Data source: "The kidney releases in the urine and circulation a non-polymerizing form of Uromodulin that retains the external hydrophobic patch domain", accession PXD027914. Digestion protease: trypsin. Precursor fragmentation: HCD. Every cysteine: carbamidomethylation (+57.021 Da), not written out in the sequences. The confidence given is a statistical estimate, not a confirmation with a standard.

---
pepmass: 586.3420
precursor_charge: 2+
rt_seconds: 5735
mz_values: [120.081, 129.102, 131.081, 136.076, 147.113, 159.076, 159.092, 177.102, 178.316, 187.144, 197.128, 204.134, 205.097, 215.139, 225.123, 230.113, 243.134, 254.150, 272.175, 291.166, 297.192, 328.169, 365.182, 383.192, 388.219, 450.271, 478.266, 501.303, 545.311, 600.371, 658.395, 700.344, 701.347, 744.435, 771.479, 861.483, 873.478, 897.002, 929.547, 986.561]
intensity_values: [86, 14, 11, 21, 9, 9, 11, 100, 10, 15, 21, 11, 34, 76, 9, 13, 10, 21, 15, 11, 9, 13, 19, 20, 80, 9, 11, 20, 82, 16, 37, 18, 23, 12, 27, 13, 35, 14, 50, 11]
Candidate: EIGTLLPMVAK
Assignment confidence: near certain, 99%
Monoisotopic mass: 1170.6682 Da | Matched intensity: 34% | Residues whose order the peaks leave open: E1-I2, G3-T4, P7-A10
Explained peaks: 129.102 [y1-H2O]; 147.113 [y1]; 215.139 [a2]; 225.123 [b2-H2O]; 243.134 [b2]; 328.169 [internal PMV]; 383.192 [b4-H2O]; 545.311 [y5]; 658.395 [y6]; 771.479 [y7]; 929.547 [y9]